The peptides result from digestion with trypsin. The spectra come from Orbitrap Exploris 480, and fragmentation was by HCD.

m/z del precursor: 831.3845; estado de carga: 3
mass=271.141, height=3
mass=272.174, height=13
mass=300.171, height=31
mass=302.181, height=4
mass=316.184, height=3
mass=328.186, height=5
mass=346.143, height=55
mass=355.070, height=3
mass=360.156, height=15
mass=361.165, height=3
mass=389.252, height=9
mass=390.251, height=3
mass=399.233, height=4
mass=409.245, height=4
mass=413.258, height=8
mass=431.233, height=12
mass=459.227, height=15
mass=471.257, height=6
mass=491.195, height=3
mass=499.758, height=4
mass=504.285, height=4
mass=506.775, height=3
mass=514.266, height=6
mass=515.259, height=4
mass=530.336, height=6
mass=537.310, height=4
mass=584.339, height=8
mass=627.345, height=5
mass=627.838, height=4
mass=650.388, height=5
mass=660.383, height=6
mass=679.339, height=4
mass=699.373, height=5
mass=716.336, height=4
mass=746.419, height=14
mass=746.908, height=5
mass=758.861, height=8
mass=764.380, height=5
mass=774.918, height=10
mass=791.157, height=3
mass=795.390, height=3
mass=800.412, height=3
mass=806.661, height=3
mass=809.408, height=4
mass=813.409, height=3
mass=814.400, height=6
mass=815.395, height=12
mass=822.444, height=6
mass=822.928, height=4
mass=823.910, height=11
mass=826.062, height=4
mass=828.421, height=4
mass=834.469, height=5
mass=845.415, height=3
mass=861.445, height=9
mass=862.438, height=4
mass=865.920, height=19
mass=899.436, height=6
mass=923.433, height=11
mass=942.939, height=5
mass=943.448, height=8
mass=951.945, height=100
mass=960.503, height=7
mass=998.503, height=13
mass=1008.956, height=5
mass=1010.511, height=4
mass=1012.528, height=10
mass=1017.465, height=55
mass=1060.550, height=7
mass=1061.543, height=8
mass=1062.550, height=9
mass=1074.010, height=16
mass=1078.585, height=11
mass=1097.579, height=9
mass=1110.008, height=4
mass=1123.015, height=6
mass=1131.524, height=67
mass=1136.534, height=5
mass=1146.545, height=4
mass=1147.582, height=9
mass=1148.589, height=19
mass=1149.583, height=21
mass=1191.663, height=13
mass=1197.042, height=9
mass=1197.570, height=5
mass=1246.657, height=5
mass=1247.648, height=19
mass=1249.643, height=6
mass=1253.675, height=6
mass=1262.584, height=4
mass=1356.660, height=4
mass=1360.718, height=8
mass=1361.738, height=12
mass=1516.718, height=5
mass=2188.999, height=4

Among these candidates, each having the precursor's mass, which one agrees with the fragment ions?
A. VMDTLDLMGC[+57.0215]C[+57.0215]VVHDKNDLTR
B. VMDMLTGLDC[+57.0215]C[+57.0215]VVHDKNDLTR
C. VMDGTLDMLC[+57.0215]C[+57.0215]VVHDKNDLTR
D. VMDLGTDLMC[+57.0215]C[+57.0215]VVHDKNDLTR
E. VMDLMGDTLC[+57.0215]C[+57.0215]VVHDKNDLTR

E fits best. Number of matched b and y ions: 15 for A, 16 for B, 16 for C, 18 for D and 21 for E.

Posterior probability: 99%
Fragment matches: [(951.945, "y16^2"), (1131.524, "y19^2"), (346.143, "b3"), (1017.465, "y17^2"), (865.920, "y14^2"), (1074.010, "y18^2"), (459.227, "b4"), (746.419, "y6"), (998.503, "y8"), (431.233, "y7^2"), (815.395, "y13^2"), (923.433, "y15^2"), (1197.042, "y20^2"), (389.252, "y3"), (1097.579, "y9"), (861.445, "y7"), (758.861, "y12^2"), (943.448, "y16-H2O^2 isotope"), (1123.015, "y19-NH3^2"), (1516.718, "y12"), (1008.956, "y17-NH3^2"), (942.939, "y16-H2O^2"), (499.758, "y8^2"), (1356.660, "y11"), (504.285, "y4"), (716.336, "y18^3")]
Apparently also in the isolation window: IGGDKLDEAIIQYVK (2+, m/z 831.46): y3 409.245, b5 471.257, b6 584.339, y5 650.388, b7 699.373, b10 1012.528, y9 1078.585, y10 1191.663, b12 1253.675